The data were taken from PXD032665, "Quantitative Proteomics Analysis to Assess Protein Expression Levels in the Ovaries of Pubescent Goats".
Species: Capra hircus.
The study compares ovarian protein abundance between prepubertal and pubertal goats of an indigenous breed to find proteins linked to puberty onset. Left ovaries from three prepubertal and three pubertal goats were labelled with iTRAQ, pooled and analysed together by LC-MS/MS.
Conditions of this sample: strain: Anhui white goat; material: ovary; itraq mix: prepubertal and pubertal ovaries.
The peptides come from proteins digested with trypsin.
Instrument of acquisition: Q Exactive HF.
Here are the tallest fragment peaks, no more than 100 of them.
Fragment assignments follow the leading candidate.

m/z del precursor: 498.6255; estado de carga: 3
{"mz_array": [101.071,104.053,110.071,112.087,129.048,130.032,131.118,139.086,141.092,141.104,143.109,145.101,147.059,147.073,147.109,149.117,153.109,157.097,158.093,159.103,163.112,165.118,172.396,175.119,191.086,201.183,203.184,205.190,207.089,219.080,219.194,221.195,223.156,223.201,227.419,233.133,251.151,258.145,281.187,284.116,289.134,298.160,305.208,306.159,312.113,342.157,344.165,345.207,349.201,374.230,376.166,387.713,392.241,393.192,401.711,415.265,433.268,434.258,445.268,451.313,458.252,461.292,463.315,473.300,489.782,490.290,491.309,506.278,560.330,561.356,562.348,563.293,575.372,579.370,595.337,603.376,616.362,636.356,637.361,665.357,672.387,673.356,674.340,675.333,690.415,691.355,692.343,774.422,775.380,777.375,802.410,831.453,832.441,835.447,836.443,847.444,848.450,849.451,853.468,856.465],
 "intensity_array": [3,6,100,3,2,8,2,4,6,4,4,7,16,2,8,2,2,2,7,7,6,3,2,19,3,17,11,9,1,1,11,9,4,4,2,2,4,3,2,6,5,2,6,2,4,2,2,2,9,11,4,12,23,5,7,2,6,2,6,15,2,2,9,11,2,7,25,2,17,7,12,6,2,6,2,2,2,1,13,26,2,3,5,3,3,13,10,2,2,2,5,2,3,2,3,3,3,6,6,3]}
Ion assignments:
101.071  immonium Q
110.071  immonium H
305.208  whole tag
392.241  b1
401.711  b4²⁺
415.265  y4²⁺
451.313  y1
458.252  b5²⁺
463.315  a2
473.300  b2-H2O
491.309  b2
562.348  y2-NH3
579.370  y2
637.361  a3
665.357  b3
774.422  a4
802.410  b4
Proposed peptide: [+304.2054]-SVC[+71.0371]HLQK[+304.2054] - 90%
Modifications: an iTRAQ 8-plex tag on the N-terminus, propionamide on C3 and an iTRAQ 8-plex tag on K7
Molecular formula: C51[13C]14H112N18[15N]2O17S
Theoretical neutral mass: 1492.8645 Da
Precursor error: -6.6 ppm
Matched intensity: 40%
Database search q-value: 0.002
Residues the ladder does not order: none